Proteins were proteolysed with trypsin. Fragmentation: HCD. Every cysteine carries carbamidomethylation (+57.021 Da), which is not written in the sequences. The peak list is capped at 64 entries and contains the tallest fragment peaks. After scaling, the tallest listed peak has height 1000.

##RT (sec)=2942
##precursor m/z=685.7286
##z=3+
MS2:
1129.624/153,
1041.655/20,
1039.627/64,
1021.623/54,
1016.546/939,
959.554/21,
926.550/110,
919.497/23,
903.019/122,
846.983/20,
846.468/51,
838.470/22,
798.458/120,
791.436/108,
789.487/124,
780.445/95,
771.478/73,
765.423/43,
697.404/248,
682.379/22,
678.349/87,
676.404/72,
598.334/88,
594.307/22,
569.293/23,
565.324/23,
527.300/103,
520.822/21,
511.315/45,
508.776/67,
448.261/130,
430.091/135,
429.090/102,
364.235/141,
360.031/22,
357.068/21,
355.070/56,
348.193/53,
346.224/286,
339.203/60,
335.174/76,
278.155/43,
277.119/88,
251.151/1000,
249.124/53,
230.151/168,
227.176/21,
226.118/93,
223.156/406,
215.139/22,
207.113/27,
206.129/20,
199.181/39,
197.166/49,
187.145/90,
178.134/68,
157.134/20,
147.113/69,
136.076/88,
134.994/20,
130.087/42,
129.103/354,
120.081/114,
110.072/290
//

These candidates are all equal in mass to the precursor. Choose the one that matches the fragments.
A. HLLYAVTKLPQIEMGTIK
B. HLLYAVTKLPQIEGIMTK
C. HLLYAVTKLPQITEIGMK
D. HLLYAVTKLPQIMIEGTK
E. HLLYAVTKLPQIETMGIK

C
Matched fragment ions of the b and y series: 19 for A, 19 for B, 22 for C, 19 for D and 20 for E.

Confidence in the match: 99%
Assignments: 110.072: imm H | 129.103: y1-H2O | 130.087: y1-NH3 | 136.076: imm Y | 147.113: y1 | 187.145: IT-CO internal | 199.181: LL-CO internal | 215.139: IT internal | 223.156: a2 | 226.118: PQ internal | 227.176: LL internal | 230.151: TK internal | 251.151: b2 | 278.155: y2 | 335.174: y3 | 339.203: LPQ internal | 346.224: b3-H2O | 348.193: LYA internal | 364.235: b3 | 448.261: y4 | 508.776: y9(2+) | 511.315: b9-H2O(2+) | 527.300: b4 | 565.324: y10(2+) | 569.293: PQITE internal | 598.334: b5 | 678.349: y6 | 682.379: PQITEI internal | 697.404: b6 | 780.445: b7-H2O | 791.436: y7 | 798.458: b7 | 846.468: y15(2+) | 903.019: y16(2+) | 919.497: y8 | 926.550: b8 | 959.554: y17(2+) | 1016.546: y9 | 1021.623: b9-H2O | 1039.627: b9 | 1129.624: y10